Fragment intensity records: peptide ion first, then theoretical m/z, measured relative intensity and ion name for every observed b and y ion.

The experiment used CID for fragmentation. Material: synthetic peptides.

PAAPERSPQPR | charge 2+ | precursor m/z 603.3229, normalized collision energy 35
169.097 1 b2
175.119 5 y1
240.134 44 b3
272.172 31 y2
292.661 1 y5^2+
311.669 1 b6^2+
337.187 3 b4
355.185 1 b7^2+
370.712 73 y6^2+
400.230 1 y3
435.233 2 y7^2+
466.230 27 b5
467.741 11 b9^2+
483.759 58 y8^2+
497.283 63 y4
516.267 4 b10^2+
519.278 32 y9^2+
554.797 23 y10^2+
584.315 87 y5
622.331 30 b6
709.363 26 b7
740.416 28 y6
806.416 2 b8
869.459 1 y7
934.474 100 b9
966.512 7 y8
1031.527 15 b10
1037.549 2 y9
1108.586 1 y10

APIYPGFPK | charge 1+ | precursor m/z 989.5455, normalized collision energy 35
282.181 1 b3
391.234 4 y3
445.245 4 b4
448.255 3 y4
542.297 2 b5
545.308 100 y5
599.319 5 b6
708.372 48 y6
746.387 73 b7
821.456 6 y7
843.440 3 b8
918.508 4 y8

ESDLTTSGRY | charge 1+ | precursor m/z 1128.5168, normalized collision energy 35
332.109 1 b3
338.182 1 y2
395.204 1 y3
445.193 1 b4
482.236 2 y4
546.241 1 b5
583.283 2 y5
647.288 1 b6
684.331 3 y6
734.320 1 b7
791.342 1 b8
797.415 100 y7
912.442 6 y8
947.443 20 b9
999.474 22 y9

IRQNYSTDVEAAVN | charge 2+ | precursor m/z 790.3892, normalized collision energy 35
232.129 2 y2
270.192 1 b2
303.166 2 y3
374.203 3 y4
398.251 1 b3
432.222 1 b7^2+
503.246 4 y5
512.294 6 b4
539.270 1 b9^2+
602.314 3 y6
603.791 3 b10^2+
639.310 8 b11^2+
674.828 76 b12^2+
717.341 3 y7
724.362 100 b13^2+
733.847 3 y13^2+
762.389 9 b6
818.389 1 y8
863.437 6 b7
905.421 2 y9
978.464 6 b8
1068.484 2 y10
1077.532 13 b9
1182.527 1 y11
1206.575 11 b10
1277.612 9 b11
1310.586 1 y12
1348.649 16 b12
1447.718 2 b13
1466.687 1 y13

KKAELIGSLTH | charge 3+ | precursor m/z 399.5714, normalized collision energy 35
129.066 1 y2^2+
129.102 1 b2^2+
156.077 5 y1
185.608 1 y3^2+
229.124 2 y4^2+
229.142 2 b4^2+
257.124 7 y2
257.197 7 b2
257.635 7 y5^2+
285.684 6 b5^2+
314.177 13 y6^2+
328.234 60 b3
342.226 67 b6^2+
370.208 12 y3
370.719 12 y7^2+
370.737 12 b7^2+
414.253 1 b8^2+
457.241 17 y4
457.277 17 b4
470.759 2 y9^2+
470.795 2 b9^2+
514.262 100 y5
521.319 3 b10^2+
534.806 3 y10^2+
570.361 16 b5
627.346 8 y6
683.445 4 b6
740.430 1 y7
740.466 1 b7
827.499 1 b8
940.510 1 y9
940.583 1 b9

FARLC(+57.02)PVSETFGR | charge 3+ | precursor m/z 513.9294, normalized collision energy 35
175.119 4 y1
188.111 1 b3^2+
190.108 1 y3^2+
219.113 1 b2
232.140 4 y2
240.632 1 y4^2+
305.153 1 y5^2+
324.668 7 b5^2+
348.669 8 y6^2+
373.194 12 b6^2+
375.214 1 b3
379.209 12 y3
398.203 1 y7^2+
422.729 100 b7^2+
446.730 13 y8^2+
466.245 24 b8^2+
480.257 20 y4
488.298 3 b4
526.745 1 y9^2+
530.766 12 b9^2+
581.290 12 b10^2+
583.287 2 y10^2+
609.299 17 y5
648.329 20 b5
654.824 3 b11^2+
661.338 4 y11^2+
696.331 73 y6
745.381 1 b6
795.400 2 y7
844.450 9 b7
892.452 3 y8
931.482 1 b8
1052.483 1 y9
1060.524 1 b9
1161.572 1 b10

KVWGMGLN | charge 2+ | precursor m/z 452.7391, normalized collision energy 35
133.061 18 y1
228.171 18 b2
236.139 1 b4^2+
246.145 3 y2
301.660 1 b5^2+
303.166 33 y3
330.170 1 b6^2+
386.712 16 b7^2+
414.250 54 b3
434.207 18 y4
471.271 7 b4
491.228 50 y5
602.312 78 b5
659.333 9 b6
677.308 46 y6
772.417 100 b7
776.376 1 y7

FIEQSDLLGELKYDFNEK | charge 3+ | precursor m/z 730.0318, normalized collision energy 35
261.160 4 b2
390.198 2 y3
390.202 2 b3
408.182 1 y6^2+
472.230 1 y7^2+
518.261 1 b4
528.772 2 y8^2+
537.267 1 y4
593.293 1 y9^2+
605.293 1 b5
621.804 5 y10^2+
652.294 1 y5
678.346 3 y11^2+
687.369 1 b12^2+
792.401 4 y13^2+
815.357 2 y6
833.404 1 b7
835.917 16 y14^2+
943.452 1 y7
964.468 100 y16^2+
1003.509 1 b9
1021.010 4 y17^2+
1021.491 4 b17^2+
1056.536 1 y8
1132.552 1 b10
1185.579 1 y9
1242.600 1 y10
1245.636 1 b11
1355.684 1 y11
1373.731 1 b12
1468.768 1 y12
1670.827 1 y14

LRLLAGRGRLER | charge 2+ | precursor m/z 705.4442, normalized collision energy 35
270.192 19 b2
304.162 28 y2
383.277 10 b3
417.246 29 y3
419.275 17 b8^2+
422.249 5 y7^2+
496.361 20 b4
497.325 35 b9^2+
514.310 15 y9^2+
553.867 53 b10^2+
567.398 21 b5
570.852 17 y10^2+
573.347 41 y4
624.419 45 b6
630.368 64 y5
648.902 71 y11^2+
780.520 58 b7
786.469 10 y6
837.542 21 b8
843.491 9 y7
914.528 9 y8
993.643 18 b9
1027.612 3 y9
1106.727 53 b10
1140.696 8 y10
1235.770 100 b11

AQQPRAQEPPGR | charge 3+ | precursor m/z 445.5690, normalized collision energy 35
165.100 1 y3^2+
175.119 1 y1
200.103 15 b2
213.627 2 y4^2+
232.140 1 y2
291.161 1 b5^2+
326.680 1 b6^2+
328.162 8 b3
329.193 4 y3
342.177 1 y6^2+
377.696 1 y7^2+
390.709 3 b7^2+
425.214 1 b4
426.246 8 y4
455.746 2 y8^2+
503.757 6 b9^2+
504.273 60 y9^2+
555.289 2 y5
568.302 100 y10^2+
580.794 1 b11^2+
581.315 1 b5
652.353 1 b6
683.347 1 y6
754.384 1 y7
780.411 1 b7
909.454 1 b8
910.485 1 y8

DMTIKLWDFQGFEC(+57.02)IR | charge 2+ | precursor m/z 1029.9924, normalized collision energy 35
348.122 8 b3
448.234 10 y3
461.206 7 b4
575.784 1 b9^2+
577.276 10 y4
586.264 1 y9^2+
589.301 6 b5
639.813 1 b10^2+
668.324 1 b11^2+
702.385 37 b6
724.345 6 y5
781.366 36 y6
799.893 36 y12^2+
806.379 1 b13^2+
856.435 15 y13^2+
886.395 8 b14^2+
888.465 26 b7
906.959 17 y14^2+
909.425 16 y7
942.937 2 b15^2+
972.479 59 y15^2+
1003.492 59 b8
1056.493 97 y8
1150.560 5 b9
1171.520 60 y9
1278.619 9 b10
1335.640 2 b11
1357.599 100 y10
1470.683 63 y11
1482.709 4 b12
1598.778 15 y12
1611.751 5 b13
1711.862 1 y13
1771.782 1 b14
1884.866 4 b15

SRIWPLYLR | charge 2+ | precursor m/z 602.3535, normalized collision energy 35
175.119 11 y1
244.140 21 b2
272.156 3 b4^2+
288.203 4 y2
320.682 4 b5^2+
331.205 1 y5^2+
357.224 5 b3
377.224 1 b6^2+
424.245 1 y6^2+
451.266 8 y3
458.756 10 b7^2+
515.298 10 b8^2+
543.304 25 b4
558.837 8 y8^2+
564.350 5 y4
640.357 1 b5
661.403 100 y5
753.441 29 b6
847.482 53 y6
916.504 40 b7
960.567 61 y7
1029.588 39 b8
1116.668 1 y8